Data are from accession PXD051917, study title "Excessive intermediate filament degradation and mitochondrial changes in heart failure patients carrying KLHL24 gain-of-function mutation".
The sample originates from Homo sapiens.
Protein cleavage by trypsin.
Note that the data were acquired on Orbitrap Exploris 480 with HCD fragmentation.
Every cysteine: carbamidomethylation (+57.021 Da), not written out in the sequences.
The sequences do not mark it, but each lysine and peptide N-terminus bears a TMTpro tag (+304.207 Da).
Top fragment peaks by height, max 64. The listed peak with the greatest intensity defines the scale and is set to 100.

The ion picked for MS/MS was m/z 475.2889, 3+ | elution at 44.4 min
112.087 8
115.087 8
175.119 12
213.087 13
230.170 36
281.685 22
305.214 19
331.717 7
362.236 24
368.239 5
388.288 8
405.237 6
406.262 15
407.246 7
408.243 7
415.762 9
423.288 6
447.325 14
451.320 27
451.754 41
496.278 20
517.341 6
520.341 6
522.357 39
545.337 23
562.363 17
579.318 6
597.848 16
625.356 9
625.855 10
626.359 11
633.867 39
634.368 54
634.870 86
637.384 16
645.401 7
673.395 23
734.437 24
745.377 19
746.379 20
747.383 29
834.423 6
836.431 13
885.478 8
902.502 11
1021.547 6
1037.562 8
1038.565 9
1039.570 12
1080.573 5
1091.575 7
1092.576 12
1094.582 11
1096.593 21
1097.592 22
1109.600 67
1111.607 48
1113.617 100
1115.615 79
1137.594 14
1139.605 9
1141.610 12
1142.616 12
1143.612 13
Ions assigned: 451.320 = y1 +K | 522.357 = y2 +A | 637.384 = y3 +D | 734.437 = y4 +P | 406.262 = b1 +T | 562.363 = b2 +R | 281.685 = b2++ | 902.502 = b5 +QPD | 451.754 = b5++ | 545.337 = b2-NH3 | 673.395 = b3-NH3 | 885.478 = b5-NH3 | 112.087 = R-NH3 immonium | 305.214 = cleaved tag
Ranked matches: {"TRQPDAK": "99%"}
Modifications: only the fixed ones | Calculated monoisotopic mass: 1422.8440 Da | Share of listed intensity explained: 23% | Backbone bonds with an ion: 6 of 6 | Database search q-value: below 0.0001 | Order not shown by the fragments: none